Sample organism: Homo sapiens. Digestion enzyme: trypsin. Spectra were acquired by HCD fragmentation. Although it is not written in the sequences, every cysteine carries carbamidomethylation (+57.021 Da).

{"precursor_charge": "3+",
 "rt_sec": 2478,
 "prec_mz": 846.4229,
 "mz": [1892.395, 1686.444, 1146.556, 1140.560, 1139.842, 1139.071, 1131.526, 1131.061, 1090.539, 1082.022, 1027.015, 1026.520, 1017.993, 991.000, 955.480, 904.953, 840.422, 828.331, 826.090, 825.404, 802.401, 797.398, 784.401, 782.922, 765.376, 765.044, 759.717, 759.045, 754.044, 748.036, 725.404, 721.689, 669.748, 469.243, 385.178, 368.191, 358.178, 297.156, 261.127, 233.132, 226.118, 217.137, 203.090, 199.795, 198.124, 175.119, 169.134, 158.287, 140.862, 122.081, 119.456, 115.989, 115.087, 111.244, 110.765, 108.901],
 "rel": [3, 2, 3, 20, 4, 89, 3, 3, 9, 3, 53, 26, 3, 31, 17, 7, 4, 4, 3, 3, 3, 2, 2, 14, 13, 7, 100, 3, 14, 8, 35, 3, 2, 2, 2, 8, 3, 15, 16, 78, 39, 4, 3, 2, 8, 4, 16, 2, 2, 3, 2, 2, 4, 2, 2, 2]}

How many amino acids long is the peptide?
The peptide is 23 residues long.

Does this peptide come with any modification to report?
Yes, list oxidation on M1.

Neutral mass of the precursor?
In daltons, 2536.247, from (m/z − 1.00728) × 3.

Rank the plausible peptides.
M(+15.99)LPQAATEDDIRGQLQSHGVQAR
Chance of being right: 99%

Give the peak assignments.
175.119	y1
198.124	internal PQ-CO
226.118	internal PQ
233.132	a2
261.127	b2
297.156	internal PQA
358.178	b3
368.191	internal PQAA
469.243	internal PQAAT
725.404	y13 2+
759.717	y21 3+
782.922	y14 2+
840.422	y15 2+
904.953	y16 2+
955.480	y17 2+
991.000	y18 2+
1017.993	y19-NH3 2+
1026.520	y19 2+
1027.015	y19 2+ isotope
1082.022	y20-NH3 2+
1090.539	y20 2+
1139.071	y21 2+
1146.556	b21 2+